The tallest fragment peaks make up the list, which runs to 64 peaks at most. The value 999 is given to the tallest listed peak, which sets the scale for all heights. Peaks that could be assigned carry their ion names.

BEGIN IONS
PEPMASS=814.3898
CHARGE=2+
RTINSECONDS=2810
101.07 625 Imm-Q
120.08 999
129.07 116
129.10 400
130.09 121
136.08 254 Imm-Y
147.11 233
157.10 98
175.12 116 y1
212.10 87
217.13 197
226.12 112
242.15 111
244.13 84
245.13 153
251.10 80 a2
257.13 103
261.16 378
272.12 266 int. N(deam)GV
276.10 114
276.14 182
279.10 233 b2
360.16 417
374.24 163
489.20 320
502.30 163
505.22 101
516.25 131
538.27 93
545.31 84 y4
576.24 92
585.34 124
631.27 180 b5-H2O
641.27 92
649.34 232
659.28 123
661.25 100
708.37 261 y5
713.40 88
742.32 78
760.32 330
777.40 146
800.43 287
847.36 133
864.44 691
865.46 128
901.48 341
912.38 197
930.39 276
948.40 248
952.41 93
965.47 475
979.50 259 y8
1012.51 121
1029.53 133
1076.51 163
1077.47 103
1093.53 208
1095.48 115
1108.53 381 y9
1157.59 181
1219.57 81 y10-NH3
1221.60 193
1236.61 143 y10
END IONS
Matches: {"YDLQEN(deam)GVYELQR": "low"}

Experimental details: The sample was prepared from Saccharomyces cerevisiae. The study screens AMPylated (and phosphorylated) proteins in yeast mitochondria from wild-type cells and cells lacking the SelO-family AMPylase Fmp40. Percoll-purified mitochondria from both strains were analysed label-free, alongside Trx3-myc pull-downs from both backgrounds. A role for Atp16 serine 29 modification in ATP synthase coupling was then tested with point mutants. Experimental condition: material: mitochondria; genotype: fmp40 deletion; method: Orbitrap Exploris 480, DDA positive mode. The protease here was trypsin. For these spectra the fragmentation method was HCD.